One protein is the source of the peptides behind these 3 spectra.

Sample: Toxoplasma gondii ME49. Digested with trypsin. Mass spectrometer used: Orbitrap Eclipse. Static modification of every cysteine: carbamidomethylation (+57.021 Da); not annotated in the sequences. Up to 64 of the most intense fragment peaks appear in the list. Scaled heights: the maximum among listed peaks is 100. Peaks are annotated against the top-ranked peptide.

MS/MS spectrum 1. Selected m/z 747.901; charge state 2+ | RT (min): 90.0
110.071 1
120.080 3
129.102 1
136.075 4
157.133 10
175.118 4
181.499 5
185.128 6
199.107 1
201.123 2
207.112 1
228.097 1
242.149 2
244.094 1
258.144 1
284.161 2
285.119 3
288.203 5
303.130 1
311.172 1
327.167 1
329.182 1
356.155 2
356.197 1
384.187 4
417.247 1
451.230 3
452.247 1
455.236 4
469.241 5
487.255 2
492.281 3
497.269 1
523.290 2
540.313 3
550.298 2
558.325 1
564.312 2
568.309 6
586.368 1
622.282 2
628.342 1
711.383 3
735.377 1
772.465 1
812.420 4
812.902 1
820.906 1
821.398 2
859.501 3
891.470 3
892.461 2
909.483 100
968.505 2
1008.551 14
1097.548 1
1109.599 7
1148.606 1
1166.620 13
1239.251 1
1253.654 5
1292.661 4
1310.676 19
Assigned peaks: 175.118 is y1+; 288.203 is y2+; 417.247 is y3+; 564.312 is y4+; 711.383 is y5+; 812.420 is y6+; 909.483 is y7+; 1008.551 is y8+; 1109.599 is y9+; 1166.620 is y10+; 1253.654 is y11+; 1310.676 is y12+; 185.128 is b2+; 242.149 is b3+; 329.182 is b4+; 487.255 is b6+; 891.470 is y7-H2O+; 892.461 is y7-NH3+; 1148.606 is y10-H2O+; 1292.661 is y12-H2O+; 311.172 is b4-H2O+; 469.241 is b6-H2O+; 568.309 is b7-H2O+; 157.133 is a2+; 199.107 is internal PT; 201.123 is internal TV; 258.144 is internal LGS; 303.130 is internal GSGT; 622.282 is internal PTFFE; 120.080 is imm. F
Proposed peptide: ALGSGTVPTFFEIR
Match confidence: 99%

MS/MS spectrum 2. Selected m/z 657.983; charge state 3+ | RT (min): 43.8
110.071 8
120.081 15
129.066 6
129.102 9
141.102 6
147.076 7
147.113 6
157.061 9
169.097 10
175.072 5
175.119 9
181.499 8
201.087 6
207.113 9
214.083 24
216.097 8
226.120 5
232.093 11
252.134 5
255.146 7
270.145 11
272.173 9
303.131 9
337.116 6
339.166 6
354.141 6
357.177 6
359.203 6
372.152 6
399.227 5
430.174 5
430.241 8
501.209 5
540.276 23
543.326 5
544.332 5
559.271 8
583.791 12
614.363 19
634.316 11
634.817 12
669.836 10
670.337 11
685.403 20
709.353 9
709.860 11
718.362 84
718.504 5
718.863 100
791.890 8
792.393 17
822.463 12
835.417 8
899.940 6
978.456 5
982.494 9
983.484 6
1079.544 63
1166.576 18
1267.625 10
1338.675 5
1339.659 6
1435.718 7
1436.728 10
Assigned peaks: 175.119 is y1+; 272.173 is y2+; 359.203 is y3+; 430.241 is y4+; 543.326 is y5+; 614.363 is y6+; 685.403 is y7+; 822.463 is y8+; 982.494 is y9+; 1079.544 is y10+; 540.276 is y10++; 1166.576 is y11+; 583.791 is y11++; 1267.625 is y12+; 634.316 is y12++; 1338.675 is y13+; 669.836 is y13++; 1435.718 is y14+; 718.362 is y14++; 791.890 is y15++; 835.417 is y16++; 175.072 is b2+; 232.093 is b3+; 303.131 is b4+; 255.146 is y2-NH3+; 207.113 is y4-NH3++; 709.353 is y14-H2O++; 157.061 is b2-H2O+; 214.083 is b3-H2O+; 372.152 is b5-H2O+; 147.076 is a2+; 129.066 is internal GA; 141.102 is internal PA-CO; 169.097 is internal PA; 216.097 is internal SGA; 252.134 is internal PAT-H2O; 270.145 is internal PAT; 357.177 is internal PATS; 110.071 is imm. H; 120.081 is imm. F; 634.817 is y12++ isotope; 670.337 is y13++ isotope; 709.860 is y14-H2O++ isotope; 718.863 is y14++ isotope; 1436.728 is y14+ isotope
Proposed peptide: SSGASFPATSPCHAALASPR
Match confidence: 99%

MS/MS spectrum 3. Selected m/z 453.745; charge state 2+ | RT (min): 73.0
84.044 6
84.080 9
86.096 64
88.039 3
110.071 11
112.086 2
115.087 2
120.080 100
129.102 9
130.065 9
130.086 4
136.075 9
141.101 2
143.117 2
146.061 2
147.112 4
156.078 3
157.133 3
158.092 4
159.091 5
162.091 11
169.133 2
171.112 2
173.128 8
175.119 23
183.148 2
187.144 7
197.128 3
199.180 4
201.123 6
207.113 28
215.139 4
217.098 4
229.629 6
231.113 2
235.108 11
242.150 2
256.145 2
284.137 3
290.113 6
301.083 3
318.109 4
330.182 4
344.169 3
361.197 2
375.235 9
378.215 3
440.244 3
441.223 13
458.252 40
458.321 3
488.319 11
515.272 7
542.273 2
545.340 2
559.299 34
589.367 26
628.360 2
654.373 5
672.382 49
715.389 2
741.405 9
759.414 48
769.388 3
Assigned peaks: 175.119 is y1+; 361.197 is y2+; 458.252 is y3+; 559.299 is y4+; 672.382 is y5+; 759.414 is y6+; 235.108 is b2+; 158.092 is y1-NH3+; 344.169 is y2-NH3+; 440.244 is y3-H2O+; 441.223 is y3-NH3+; 542.273 is y4-NH3+; 654.373 is y5-H2O+; 741.405 is y6-H2O+; 217.098 is b2-H2O+; 330.182 is b3-H2O+; 207.113 is a2+; 173.128 is internal SL-CO; 187.144 is internal LT-CO; 197.128 is internal LT-H2O; 201.123 is internal SL; 215.139 is internal LT; 256.145 is internal PW-CO; 284.137 is internal PW; 86.096 is imm. L/I; 112.086 is imm. R-NH3; 120.080 is imm. F; 159.091 is imm. W
Proposed peptide: FSLTPWR
Match confidence: 99%

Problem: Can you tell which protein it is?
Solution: GPI ethanolamine phosphate transferase 2 C-terminal domain-containing protein (TGME49_224920, S8EX92).